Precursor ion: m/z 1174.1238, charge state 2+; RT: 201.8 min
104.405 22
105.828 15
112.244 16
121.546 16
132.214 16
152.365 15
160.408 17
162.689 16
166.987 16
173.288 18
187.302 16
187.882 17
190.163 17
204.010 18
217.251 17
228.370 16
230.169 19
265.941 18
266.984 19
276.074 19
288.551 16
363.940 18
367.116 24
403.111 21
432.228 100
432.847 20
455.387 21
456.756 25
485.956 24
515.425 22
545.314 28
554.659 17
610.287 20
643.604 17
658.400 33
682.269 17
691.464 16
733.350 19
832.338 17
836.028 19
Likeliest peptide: [+229.1629]-SDLIPLFTALAQDEQDSVR, 0.60
Precursor neutral mass: 2346.233 Da
Labelled peaks:
m/z 733.350: y_6
m/z 432.228: b_2
m/z 545.314: b_3
m/z 658.400: b_4
m/z 230.169: whole tag

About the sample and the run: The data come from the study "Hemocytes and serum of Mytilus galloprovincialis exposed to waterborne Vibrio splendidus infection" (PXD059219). The analysed material came from Mytilus galloprovincialis. The sample: run type: fraction series; material: hemocytes; tmt mix: 5 control and 5 Vibrio splendidus infected pools; fraction: high pH fraction 6. Proteins were cut into peptides with trypsin. Data were collected on LTQ Orbitrap Elite.